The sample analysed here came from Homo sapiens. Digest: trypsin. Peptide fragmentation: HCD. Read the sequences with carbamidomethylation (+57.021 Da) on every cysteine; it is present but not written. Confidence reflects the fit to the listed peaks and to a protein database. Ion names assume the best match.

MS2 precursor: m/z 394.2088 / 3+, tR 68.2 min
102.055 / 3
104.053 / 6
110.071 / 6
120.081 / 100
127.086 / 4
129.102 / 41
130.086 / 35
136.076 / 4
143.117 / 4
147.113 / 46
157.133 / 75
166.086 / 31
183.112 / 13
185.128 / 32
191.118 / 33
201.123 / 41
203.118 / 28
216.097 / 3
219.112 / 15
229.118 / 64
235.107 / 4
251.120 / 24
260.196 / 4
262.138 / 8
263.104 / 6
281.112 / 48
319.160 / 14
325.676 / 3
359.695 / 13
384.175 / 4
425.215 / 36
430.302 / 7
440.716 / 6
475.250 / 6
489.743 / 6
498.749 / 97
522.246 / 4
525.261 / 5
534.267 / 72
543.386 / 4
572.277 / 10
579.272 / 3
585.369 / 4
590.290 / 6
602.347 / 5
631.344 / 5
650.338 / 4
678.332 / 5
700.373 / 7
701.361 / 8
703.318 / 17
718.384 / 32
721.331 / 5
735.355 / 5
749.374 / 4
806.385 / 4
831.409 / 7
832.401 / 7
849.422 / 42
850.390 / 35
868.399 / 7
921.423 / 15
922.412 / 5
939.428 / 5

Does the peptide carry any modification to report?
Nope.

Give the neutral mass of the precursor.
Mass (neutral) 1179.605 Da, computed as (m/z − 1.00728) × 3.

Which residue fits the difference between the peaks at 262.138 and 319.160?
gap=57.022; residue=glycine (G); residue mass=57.021

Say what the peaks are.
| m/z | ion |
|---|---|
| 104.053 | imm M |
| 120.081 | imm F |
| 129.102 | y1-H2O |
| 130.086 | y1-NH3 |
| 147.113 | y1 |
| 157.133 | a2 |
| 185.128 | b2 |
| 191.118 | AF-CO internal |
| 219.112 | AF internal |
| 262.138 | y2 |
| 319.160 | y3 |
| 359.695 | y7++ |
| 425.215 | y8++ |
| 475.250 | y5 |
| 489.743 | y9-H2O++ |
| 498.749 | y9++ |
| 522.246 | FMSR internal |
| 525.261 | y10-H2O++ |
| 534.267 | y10++ |
| 631.344 | y6 |
| 700.373 | y7-H2O |
| 701.361 | y7-NH3 |
| 718.384 | y7 |
| 831.409 | y8-H2O |
| 832.401 | y8-NH3 |
| 849.422 | y8 |

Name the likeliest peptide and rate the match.
LAFMSRGVGDK (99%)

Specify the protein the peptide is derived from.
Ubiquitin carboxyl-terminal hydrolase CYLD (CYLD, Q9NQC7), residues 319 to 329.

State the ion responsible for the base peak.
The signal at m/z 120.081 is annotated imm F: the immonium ion of phenylalanine.

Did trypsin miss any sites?
1 missed, following R6.